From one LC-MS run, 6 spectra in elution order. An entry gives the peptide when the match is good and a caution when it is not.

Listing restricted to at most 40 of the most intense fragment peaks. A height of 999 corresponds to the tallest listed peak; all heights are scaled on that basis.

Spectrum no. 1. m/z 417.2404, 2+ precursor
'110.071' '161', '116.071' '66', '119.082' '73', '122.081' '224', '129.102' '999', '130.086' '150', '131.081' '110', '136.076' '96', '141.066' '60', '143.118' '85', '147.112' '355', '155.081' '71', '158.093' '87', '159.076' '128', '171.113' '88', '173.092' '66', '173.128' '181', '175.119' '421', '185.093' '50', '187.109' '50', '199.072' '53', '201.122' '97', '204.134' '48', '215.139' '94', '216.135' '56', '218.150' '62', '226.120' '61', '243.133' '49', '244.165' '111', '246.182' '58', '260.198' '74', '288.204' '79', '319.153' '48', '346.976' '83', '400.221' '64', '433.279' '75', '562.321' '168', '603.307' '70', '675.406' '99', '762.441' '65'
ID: ASLEASKK (prob. 0.90)
Precursor error: +1.0 ppm
Peak identities:
y1-H2O 129.10
y1-NH3 130.09
a2 131.08
b2-H2O 141.07
y1 147.11
b2 159.08
a3 244.17
y4 433.28
y5 562.32
y6 675.41
y7 762.44

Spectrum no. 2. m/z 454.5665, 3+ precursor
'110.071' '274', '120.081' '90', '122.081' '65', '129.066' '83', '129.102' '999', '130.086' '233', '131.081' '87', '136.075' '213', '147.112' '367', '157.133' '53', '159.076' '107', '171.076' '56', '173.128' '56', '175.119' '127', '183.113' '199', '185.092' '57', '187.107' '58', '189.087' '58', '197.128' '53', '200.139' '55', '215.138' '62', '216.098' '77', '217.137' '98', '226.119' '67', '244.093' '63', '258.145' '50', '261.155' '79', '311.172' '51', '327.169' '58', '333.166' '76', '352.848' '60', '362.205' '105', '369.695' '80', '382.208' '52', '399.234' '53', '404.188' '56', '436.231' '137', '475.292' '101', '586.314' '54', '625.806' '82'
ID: none found

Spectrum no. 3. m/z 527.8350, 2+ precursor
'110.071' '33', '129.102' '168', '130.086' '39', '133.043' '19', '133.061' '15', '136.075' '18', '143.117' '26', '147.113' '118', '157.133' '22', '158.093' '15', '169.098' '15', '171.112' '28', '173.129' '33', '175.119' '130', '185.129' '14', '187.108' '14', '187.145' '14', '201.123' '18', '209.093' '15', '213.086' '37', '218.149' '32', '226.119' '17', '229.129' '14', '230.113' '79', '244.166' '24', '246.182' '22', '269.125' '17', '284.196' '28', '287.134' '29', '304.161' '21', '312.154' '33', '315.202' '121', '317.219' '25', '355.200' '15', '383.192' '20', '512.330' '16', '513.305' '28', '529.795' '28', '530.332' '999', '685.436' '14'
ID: no reliable match

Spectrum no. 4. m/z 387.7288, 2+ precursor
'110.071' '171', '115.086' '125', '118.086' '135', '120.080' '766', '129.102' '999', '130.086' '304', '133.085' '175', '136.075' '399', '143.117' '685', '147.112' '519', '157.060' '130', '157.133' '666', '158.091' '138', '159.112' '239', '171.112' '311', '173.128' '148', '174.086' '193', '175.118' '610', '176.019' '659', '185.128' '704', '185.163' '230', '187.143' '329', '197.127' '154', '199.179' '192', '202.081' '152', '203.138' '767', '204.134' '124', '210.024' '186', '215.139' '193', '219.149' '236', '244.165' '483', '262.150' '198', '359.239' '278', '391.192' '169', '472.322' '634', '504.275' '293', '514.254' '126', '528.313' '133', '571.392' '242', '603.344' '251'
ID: not identified

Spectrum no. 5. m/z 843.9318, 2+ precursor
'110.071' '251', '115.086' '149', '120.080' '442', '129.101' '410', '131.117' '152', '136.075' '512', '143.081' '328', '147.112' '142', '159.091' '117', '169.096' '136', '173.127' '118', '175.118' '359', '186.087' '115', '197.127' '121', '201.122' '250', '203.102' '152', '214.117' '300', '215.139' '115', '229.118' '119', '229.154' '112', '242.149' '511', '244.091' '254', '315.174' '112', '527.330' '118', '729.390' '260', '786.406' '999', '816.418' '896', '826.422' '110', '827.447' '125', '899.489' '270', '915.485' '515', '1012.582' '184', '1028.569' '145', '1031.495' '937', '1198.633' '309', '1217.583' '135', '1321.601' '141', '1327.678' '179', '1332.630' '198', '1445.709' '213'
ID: LQIDSVPESLDEVSR (prob. 0.85)
Precursor error: +1.1 ppm
Peak identities:
y1 175.12
b2 242.15
y9 1031.50
y11 1217.58
y12 1332.63
y13 1445.71

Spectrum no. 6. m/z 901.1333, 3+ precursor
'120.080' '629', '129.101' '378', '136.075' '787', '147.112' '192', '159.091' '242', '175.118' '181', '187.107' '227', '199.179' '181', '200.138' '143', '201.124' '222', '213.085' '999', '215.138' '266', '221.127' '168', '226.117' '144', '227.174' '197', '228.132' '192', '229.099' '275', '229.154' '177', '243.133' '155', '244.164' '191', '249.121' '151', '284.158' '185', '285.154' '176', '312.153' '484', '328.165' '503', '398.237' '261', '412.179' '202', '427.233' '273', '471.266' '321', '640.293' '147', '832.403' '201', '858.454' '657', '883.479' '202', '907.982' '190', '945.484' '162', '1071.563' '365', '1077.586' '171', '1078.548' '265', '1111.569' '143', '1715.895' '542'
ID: FTPDVPMVVPEINADHIEIIPAQR (prob. 0.90)
Precursor error: -6.1 ppm
Peak identities:
Imm-F 120.08
y1 175.12
a2 221.13
b2 249.12
internal PDV 312.15
b3-H2O 328.17
internal VPMV 427.23
y4 471.27
internal PEINAD 640.29
y15++ 858.45
y16++ 907.98
y19++ 1071.56
y15 1715.90

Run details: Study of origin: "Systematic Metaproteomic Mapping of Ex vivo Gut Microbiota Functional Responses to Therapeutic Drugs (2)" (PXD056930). Recorded for this sample: organism: human gut metagenome; material: feces (ex vivo cultured gut microbiota). The proteins had been digested by trypsin. Peptides were fragmented with HCD and the spectra were recorded on Orbitrap Exploris 480.